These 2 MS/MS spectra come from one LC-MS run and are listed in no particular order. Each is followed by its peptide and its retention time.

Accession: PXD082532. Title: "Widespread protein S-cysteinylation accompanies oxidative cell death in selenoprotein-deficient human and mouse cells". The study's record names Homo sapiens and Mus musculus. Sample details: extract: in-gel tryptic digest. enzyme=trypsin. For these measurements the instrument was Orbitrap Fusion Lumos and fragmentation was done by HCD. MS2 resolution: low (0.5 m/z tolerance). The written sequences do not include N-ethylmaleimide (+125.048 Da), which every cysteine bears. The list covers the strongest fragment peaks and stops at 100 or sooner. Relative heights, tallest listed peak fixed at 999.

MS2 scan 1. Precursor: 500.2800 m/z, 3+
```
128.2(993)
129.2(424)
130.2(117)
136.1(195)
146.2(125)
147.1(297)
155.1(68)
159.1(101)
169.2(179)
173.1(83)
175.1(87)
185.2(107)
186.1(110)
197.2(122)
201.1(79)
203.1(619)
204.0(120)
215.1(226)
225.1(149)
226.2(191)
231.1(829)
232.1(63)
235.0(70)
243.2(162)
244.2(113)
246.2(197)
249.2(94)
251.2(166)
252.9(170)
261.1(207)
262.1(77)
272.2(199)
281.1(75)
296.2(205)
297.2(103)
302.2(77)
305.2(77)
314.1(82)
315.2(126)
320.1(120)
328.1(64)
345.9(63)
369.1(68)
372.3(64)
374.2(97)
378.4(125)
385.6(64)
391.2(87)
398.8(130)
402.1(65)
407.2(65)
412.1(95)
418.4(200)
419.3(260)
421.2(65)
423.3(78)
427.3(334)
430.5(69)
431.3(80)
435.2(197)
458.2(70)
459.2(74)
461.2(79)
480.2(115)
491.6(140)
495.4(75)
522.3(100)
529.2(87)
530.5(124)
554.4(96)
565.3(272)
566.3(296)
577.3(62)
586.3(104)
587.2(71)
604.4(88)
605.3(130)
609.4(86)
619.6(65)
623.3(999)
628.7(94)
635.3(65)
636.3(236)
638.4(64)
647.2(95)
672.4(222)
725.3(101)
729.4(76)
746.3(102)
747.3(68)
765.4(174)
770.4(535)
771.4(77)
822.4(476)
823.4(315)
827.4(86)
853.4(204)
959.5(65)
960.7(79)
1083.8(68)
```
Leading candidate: [+42.0106]-ISAILHPSTYLNK [85%]
Peak identities: 147.1 = y1 | 261.1 = y2 | 374.2 = y3 | 638.4 = y5 | 725.3 = y6 | 822.4 = y7 | 959.5 = y8 | 480.2 = y8++ | 628.7 = y11++ | 672.4 = y12++ | 314.1 = b3 | 427.3 = b4 | 431.3 = b8++ | 225.1 = b2-H2O | 296.2 = b3-H2O | 522.3 = b5-H2O | 128.2 = a1 | 215.1 = a2 | 243.2 = b2 or y2-H2O | 136.1 = Imm-Y | 823.4 = y7 M+1
Retention time: 87.2 min

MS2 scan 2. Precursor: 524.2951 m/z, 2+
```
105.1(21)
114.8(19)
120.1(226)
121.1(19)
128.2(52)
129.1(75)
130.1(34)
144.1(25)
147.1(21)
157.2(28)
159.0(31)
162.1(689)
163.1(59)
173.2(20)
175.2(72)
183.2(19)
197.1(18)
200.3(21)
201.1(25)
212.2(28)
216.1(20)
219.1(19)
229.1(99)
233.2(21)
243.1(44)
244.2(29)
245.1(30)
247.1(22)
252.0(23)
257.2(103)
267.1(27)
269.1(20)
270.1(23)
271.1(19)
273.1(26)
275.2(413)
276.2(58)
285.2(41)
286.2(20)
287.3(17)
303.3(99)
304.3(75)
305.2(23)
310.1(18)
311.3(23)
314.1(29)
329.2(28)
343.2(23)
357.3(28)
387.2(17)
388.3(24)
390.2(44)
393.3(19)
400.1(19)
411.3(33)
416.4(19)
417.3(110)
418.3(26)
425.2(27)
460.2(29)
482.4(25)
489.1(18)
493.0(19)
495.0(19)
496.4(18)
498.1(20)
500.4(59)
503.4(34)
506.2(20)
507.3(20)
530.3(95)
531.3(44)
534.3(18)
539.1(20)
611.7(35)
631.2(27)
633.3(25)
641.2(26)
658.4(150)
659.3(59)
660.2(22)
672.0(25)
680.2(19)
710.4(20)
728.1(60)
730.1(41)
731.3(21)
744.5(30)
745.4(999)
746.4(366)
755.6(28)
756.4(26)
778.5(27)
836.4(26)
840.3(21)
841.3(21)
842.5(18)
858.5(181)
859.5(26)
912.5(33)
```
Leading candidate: [+42.0106]-FLSQLLER [85%]
Peak identities: 175.2 = y1 | 417.3 = y3 | 530.3 = y4 | 658.4 = y5 | 745.4 = y6 | 858.5 = y7 | 303.3 = b2 | 390.2 = b3 | 744.5 = b6 | 157.2 = y1-H2O | 285.2 = b2-H2O | 162.1 = a1 | 275.2 = a2 | 120.1 = Imm-F | 418.3 = y3 M+1 | 531.3 = y4 M+1 | 659.3 = y5 M+1 | 746.4 = y6 M+1 | 859.5 = y7 M+1
Retention time: 115.5 min